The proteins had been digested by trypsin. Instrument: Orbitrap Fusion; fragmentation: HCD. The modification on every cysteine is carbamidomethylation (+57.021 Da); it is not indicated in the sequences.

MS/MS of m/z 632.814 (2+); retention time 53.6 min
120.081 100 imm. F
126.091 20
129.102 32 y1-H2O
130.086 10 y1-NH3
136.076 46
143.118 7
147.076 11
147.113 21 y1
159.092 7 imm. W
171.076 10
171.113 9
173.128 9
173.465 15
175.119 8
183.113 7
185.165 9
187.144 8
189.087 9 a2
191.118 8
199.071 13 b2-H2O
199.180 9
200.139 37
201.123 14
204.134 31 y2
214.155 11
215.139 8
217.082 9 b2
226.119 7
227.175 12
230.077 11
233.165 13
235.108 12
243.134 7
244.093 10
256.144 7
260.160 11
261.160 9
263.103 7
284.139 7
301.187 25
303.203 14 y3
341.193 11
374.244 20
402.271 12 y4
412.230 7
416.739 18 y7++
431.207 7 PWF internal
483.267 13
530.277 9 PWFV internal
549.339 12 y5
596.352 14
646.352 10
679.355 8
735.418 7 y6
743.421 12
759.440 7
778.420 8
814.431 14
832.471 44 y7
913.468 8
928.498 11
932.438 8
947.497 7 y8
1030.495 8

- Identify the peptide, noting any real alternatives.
  1) ESTDPWFVVGK (high, 99%)

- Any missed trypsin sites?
  It has none.

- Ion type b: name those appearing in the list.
  b2.